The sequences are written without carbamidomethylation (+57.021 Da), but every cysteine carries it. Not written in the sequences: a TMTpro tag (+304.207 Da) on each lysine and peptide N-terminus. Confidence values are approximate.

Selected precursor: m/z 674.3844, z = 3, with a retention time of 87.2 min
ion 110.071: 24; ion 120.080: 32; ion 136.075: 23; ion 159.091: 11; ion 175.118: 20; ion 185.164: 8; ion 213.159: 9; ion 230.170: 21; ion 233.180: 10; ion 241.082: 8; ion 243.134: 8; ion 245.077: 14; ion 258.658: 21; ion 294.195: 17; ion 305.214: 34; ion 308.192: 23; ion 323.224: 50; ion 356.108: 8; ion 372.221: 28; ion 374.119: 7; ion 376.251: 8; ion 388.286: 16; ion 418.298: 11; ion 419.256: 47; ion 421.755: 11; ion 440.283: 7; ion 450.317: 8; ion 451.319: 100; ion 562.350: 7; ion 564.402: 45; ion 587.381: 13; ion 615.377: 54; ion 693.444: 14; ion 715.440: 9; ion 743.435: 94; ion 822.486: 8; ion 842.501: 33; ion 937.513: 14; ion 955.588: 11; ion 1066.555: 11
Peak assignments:
int. VL-CO: 185.16
int. VL: 213.16
int. LE: 243.13
int. ED: 245.08
intact tag: 305.21
int. EDE-H2O: 356.11
int. EDE: 374.12
b_2: 419.26
int. VQVL: 440.28
y_1: 451.32
y_2: 564.40
a_4: 587.38
b_4: 615.38
y_3: 693.44
a_5: 715.44
b_5: 743.44
y_4: 822.49
b_6: 842.50
y_5: 937.51
b_7: 955.59
y_6: 1066.56
Best match: GGPVQVLEDEELK (prob. 99%)
Modifications: only the fixed ones
Elemental formula: C77[13C]14H151N17[15N]4O29
Explained intensity: 61%
Bond coverage: 10 of 12
Protein: Methanethiol oxidase (SELENBP1, Q13228)
Residues: 358-370
Protein's organism: Homo sapiens
Measured neutral mass: 2020.131 Da

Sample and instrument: The sample comes from Homo sapiens. The protease here was trypsin. Instrument: Orbitrap Exploris 480 (fragmentation by HCD).